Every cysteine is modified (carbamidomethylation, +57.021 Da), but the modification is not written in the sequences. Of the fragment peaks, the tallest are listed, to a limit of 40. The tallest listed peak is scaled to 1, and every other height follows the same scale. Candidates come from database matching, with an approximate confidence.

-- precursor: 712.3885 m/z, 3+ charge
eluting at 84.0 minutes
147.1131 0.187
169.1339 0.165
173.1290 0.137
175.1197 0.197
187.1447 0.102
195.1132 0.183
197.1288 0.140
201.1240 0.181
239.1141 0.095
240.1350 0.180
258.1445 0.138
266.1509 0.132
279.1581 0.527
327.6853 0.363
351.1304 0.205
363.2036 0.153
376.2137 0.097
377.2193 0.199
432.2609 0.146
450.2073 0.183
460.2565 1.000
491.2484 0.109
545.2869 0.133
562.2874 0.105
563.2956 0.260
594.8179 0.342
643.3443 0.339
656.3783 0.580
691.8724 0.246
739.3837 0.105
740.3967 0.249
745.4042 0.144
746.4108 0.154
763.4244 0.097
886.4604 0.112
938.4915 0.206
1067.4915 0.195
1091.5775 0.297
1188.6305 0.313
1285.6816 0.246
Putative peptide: PVPPPPAPPPPPTFALANTEK
Reliability: 99%
Other possibilities: none
Precursor error: -1.2 ppm | Cleavages seen: 10 of 20 | From protein: WAS/WASL-interacting protein family member 1 (WIPF1, O43516) | Protein positions: 2-22 | Measured neutral mass: 2134.144 Da | Residues the ladder does not order: P1-V2, P3-A7, P12-F14, A15-L16, N18-E20
Labelled peaks: 147.1131: y(1), 491.2484: y(4), 562.2874: y(5), 746.4108: y(7), 1091.5775: y(10), 1188.6305: y(11), 594.8179: y(11) 2+, 1285.6816: y(12), 643.3443: y(12) 2+, 691.8724: y(13) 2+, 740.3967: y(14) 2+, 197.1288: b(2), 656.3783: b(7), 258.1445: y(2)-H2O, 169.1339: a(2), 195.1132: PP internal, 266.1509: PPA internal, 363.2036: PPPA internal, 460.2565: PPPPA internal

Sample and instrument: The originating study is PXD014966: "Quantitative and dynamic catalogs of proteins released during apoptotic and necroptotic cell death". The biological source of the sample is Homo sapiens. Recorded for this sample: treatment: vehicle (DMSO); time: 7 h; method: label-free. Cleavage enzyme: trypsin. Fragmentation: HCD.